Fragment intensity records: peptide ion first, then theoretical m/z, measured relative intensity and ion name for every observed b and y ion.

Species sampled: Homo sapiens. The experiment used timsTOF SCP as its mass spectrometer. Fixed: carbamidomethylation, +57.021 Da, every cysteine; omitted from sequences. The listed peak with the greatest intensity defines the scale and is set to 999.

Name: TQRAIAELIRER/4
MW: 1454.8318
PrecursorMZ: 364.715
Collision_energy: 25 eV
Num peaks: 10
304.162 814 y2
343.719 913 y5++
386.215 715 b3
408.240 999 y6++
442.253 111 b8++
443.759 888 y7++
460.263 321 y3
535.819 111 y9++
573.347 752 y4
641.373 876 b6

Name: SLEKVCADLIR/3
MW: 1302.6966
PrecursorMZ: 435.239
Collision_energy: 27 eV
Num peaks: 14
201.123 82 b2
288.203 477 y2
401.287 394 y3
458.261 449 b4
487.776 715 y8++
516.314 376 y4
557.329 412 b5
587.351 715 y5
608.840 999 y10++
717.360 806 b6
747.382 697 y6
846.450 687 y7
903.424 92 b8
974.545 275 y8

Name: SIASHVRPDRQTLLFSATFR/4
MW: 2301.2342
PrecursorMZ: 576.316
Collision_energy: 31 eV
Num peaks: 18
322.187 387 y2
364.690 520 y6++
421.232 530 y7++
423.235 866 y3
494.272 999 y4
528.298 601 y9++
560.305 683 b10++
581.304 866 y5
670.378 489 y11++
728.373 377 y6
731.400 928 b13++
776.418 275 y13++
787.942 581 b14++
841.457 550 y7
861.476 184 b15++
954.541 622 y8
963.501 336 b9
1183.647 560 y10

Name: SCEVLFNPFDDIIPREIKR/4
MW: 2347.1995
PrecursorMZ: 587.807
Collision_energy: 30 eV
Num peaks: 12
351.224 625 y5++
377.113 463 b3
399.751 999 y6++
476.181 349 b4
570.348 544 y9++
589.265 593 b5
627.862 804 y10++
701.396 699 y11++
736.333 439 b6
749.922 544 y12++
806.944 309 y13++
850.376 162 b7

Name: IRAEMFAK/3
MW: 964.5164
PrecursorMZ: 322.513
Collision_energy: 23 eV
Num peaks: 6
218.150 463 y2
270.192 134 b2
341.230 639 b3
365.218 515 y3
470.272 999 b4
496.259 525 y4

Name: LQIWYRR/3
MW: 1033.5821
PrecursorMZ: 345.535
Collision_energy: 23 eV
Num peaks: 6
331.220 688 y2
340.685 999 y4++
397.227 707 y5++
461.256 763 y6++
494.283 236 y3
680.363 735 y4

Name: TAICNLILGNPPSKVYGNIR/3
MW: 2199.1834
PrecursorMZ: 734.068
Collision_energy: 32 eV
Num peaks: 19
286.176 421 b3
288.203 685 y2
446.207 598 b4
459.267 539 y4
517.293 568 y9++
560.250 529 b5
565.819 705 y10++
622.331 970 y5
651.352 999 y12++
673.334 470 b6
707.894 382 y13++
721.399 304 y6
764.436 548 y14++
786.418 313 b7
820.978 480 y15++
877.999 460 y16++
936.526 137 y8
958.015 715 y17++
1070.566 656 b10

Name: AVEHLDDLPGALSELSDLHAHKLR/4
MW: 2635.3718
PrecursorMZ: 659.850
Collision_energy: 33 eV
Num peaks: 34
288.203 307 y2
381.230 614 y6++
416.298 359 y3
437.214 379 b4
437.772 411 y7++
524.259 398 b10++
538.802 999 y9++
550.298 229 b5
553.357 751 y4
559.777 418 b11++
595.344 764 y10++
616.320 242 b12++
624.394 496 y5
659.836 346 b13++
659.865 405 y11++
665.325 163 b6
703.381 823 y12++
759.923 464 y13++
761.453 385 y6
780.352 509 b7
795.442 202 y14++
823.952 268 y15++
824.415 124 b16++
872.479 385 y16++
874.537 287 y7
893.436 327 b8
938.470 320 b18++
986.534 666 y18++
989.564 131 y8
990.489 176 b9
1047.510 418 b10
1076.596 144 y9
1118.548 65 b11
1189.680 353 y10